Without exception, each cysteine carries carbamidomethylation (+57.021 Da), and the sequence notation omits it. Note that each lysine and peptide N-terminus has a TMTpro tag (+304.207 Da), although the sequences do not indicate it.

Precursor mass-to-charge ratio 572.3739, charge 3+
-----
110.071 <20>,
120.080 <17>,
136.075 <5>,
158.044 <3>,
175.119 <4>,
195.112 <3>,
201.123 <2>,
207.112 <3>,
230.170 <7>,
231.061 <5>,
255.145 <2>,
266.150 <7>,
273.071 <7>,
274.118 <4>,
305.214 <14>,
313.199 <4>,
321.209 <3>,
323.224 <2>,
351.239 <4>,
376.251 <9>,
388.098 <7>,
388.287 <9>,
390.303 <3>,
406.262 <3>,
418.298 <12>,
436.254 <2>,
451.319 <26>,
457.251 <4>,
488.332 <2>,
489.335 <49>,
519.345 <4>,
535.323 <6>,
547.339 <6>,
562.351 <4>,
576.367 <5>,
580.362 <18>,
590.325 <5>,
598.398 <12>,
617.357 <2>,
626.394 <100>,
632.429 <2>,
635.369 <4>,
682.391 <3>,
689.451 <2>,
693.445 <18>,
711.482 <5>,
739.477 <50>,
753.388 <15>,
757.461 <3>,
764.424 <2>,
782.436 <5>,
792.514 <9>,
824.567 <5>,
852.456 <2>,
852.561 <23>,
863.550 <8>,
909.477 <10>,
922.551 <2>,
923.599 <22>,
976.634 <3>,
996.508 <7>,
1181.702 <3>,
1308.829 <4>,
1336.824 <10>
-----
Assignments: 110.071 H immonium; 305.214 whole tag; 376.251 b1; 451.319 y1; 489.335 b2; 562.351 y2-H2O; 580.362 y2; 598.398 a3; 626.394 b3; 693.445 y3; 711.482 a4; 739.477 b4; 792.514 y4; 824.567 a5; 852.561 b5; 863.550 y5; 923.599 b6; 976.634 y6
Proposed peptide: ALHLLAVLEK
Reliability: 99%
Runners-up: none
Molecular formula: C68[13C]14H141N15[15N]4O19
Monoisotopic mass: 1714.1002 Da
Precursor error: -0.2 ppm
Bonds covered: 9 of 9
From protein: CCR4-NOT transcription complex subunit 10 (Cnot10, Q8BH15)
Residues: 168-177
Taxon: Mus musculus
Residues the ladder does not order: none

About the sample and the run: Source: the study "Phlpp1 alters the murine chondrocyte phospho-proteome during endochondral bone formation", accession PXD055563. Taxonomy: Mus musculus. Sample conditions: material: chondrocytes; extract: total protein (unenriched); fraction: 12. Protease for the digest: trypsin. Data acquired on Orbitrap Fusion Lumos.